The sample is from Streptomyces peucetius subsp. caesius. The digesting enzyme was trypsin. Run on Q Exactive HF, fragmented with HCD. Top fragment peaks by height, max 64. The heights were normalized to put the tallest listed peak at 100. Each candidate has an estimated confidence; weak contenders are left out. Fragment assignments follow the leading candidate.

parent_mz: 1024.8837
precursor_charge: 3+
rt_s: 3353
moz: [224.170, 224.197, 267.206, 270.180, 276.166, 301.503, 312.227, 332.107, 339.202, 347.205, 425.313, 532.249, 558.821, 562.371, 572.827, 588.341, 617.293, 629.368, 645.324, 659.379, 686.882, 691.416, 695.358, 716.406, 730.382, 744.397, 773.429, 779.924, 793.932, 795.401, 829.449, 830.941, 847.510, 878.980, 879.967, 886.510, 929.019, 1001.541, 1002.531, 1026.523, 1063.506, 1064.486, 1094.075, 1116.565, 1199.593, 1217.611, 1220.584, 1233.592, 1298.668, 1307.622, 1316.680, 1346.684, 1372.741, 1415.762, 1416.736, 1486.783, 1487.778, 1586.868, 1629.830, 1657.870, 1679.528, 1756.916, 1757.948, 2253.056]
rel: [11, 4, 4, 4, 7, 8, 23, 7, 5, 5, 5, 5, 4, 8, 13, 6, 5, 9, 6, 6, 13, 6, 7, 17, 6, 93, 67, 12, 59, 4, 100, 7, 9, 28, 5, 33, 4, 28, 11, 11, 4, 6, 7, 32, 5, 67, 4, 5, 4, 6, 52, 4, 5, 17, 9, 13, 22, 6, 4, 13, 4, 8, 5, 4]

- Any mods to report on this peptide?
  No modification to report.

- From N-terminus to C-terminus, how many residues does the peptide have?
  Its length is 29 residues.

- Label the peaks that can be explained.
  [(270.180, "int VAV"), (276.166, "y2+"), (312.227, "b3+"), (332.107, "int TDD"), (347.205, "y3+"), (425.313, "b4+"), (562.371, "b5+"), (572.827, "b10++"), (588.341, "y5+"), (629.368, "b11++"), (659.379, "y6+"), (686.882, "b12++"), (691.416, "b6+"), (716.406, "y7+"), (744.397, "b13++"), (773.429, "y8+"), (793.932, "b14++"), (829.449, "b15++"), (847.510, "b7+"), (878.980, "b16++"), (886.510, "y9+"), (1001.541, "y10+"), (1094.075, "b20++"), (1116.565, "y11+"), (1199.593, "y12-H2O+"), (1217.611, "y12+"), (1298.668, "y13-H2O+"), (1316.680, "y13+"), (1372.741, "b12+"), (1415.762, "y14+"), (1486.783, "y15+"), (1487.778, "b13+"), (1586.868, "b14+"), (1657.870, "b15+")]

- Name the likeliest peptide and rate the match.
  VVLLHERPEAIDDVAVVTDDIGGAQLATR
Probability correct: 99%

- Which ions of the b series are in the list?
  b3, b4, b5, b6, b7, b10, b11, b12, b13, b14, b15, b16 and b20.

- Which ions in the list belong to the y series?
  y2, y3, y5, y6, y7, y8, y9, y10, y11, y12, y13, y14 and y15.

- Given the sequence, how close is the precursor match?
  The calculated m/z equals 1024.8823; accordingly, the error equals +1.3 ppm.